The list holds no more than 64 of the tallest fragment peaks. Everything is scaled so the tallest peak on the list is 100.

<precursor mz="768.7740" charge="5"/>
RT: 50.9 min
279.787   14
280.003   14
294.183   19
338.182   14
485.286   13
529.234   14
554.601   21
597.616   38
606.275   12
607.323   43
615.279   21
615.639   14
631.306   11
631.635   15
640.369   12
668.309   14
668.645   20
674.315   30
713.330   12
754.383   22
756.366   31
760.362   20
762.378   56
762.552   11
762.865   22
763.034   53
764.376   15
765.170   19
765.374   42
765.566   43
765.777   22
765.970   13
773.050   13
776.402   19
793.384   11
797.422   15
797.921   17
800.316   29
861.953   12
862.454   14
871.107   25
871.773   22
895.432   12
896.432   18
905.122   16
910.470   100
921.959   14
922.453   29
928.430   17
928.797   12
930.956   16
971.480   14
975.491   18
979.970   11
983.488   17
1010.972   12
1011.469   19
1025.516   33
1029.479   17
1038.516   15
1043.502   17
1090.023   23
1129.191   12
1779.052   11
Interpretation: (pyro)-QDSNRSEKEATPVVHETEPESGSQPRPAVLSGYFK
Probability: 90%
Modifications: cyclisation to pyroglutamate on the N-terminus; Mass error: -1.6 ppm; Share of listed intensity explained: 48%; Backbone bonds with an ion: 13 of 34; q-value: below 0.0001; Protein match: Protein PRRC2C (PRRC2C, Q9Y520); Residues: 631-665; Taxon: Homo sapiens; Precursor neutral mass: 3838.834 Da; Order taken from the database: Q1-E7, A10-T11, P12-V13, S21-Y33, F34-K35
Ions assigned:
279.787   14 (?)
280.003   14 (?)
294.183   19 (y2)
338.182   14 (?)
485.286   13 (?)
529.234   14 (b9++)
554.601   21 (b15+++)
597.616   38 (b16+++)
606.275   12 (b11-H2O++)
607.323   43 (y17+++)
615.279   21 (b11++)
615.639   14 (?)
631.306   11 (b17+++)
631.635   15 (b17+++ 13C)
640.369   12 (?)
668.309   14 (?)
668.645   20 (?)
674.315   30 (b18+++)
713.330   12 (b13++)
754.383   22 (?)
756.366   31 (?)
760.362   20 (?)
762.378   56 (?)
762.552   11 (?)
762.865   22 (b14++)
763.034   53 (?)
764.376   15 (?)
765.170   19 (precursor-H2O^5)
765.374   42 (precursor-NH3^5)
765.566   43 (?)
765.777   22 (?)
765.970   13 (?)
773.050   13 (?)
776.402   19 (?)
793.384   11 (?)
797.422   15 (y15++)
797.921   17 (y15++ 13C)
800.316   29 (b7)
861.953   12 (y16++)
862.454   14 (y16++ 13C)
871.107   25 (y24+++)
871.773   22 (?)
895.432   12 (?)
896.432   18 (?)
905.122   16 (?)
910.470   100 (y17++)
921.959   14 (?)
922.453   29 (?)
928.430   17 (b8)
928.797   12 (?)
930.956   16 (?)
971.480   14 (y27+++)
975.491   18 (?)
979.970   11 (?)
983.488   17 (?)
1010.972   12 (b18++)
1011.469   19 (b18++ 13C)
1025.516   33 (y19++)
1029.479   17 (?)
1038.516   15 (?)
1043.502   17 (?)
1090.023   23 (y20++)
1129.191   12 (?)
1779.052   11 (?)

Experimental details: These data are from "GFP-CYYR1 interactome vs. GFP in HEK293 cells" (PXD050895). Sample organism: Homo sapiens. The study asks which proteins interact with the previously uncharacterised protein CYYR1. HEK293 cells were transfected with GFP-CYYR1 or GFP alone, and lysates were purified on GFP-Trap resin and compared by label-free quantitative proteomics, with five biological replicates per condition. Conditions of this sample: strain: HEK293; material: cell lysate; extract: GFP-Trap affinity pull-down. Cleavage enzyme: trypsin. Fragment spectra were generated by HCD and measured on Q Exactive HF-X.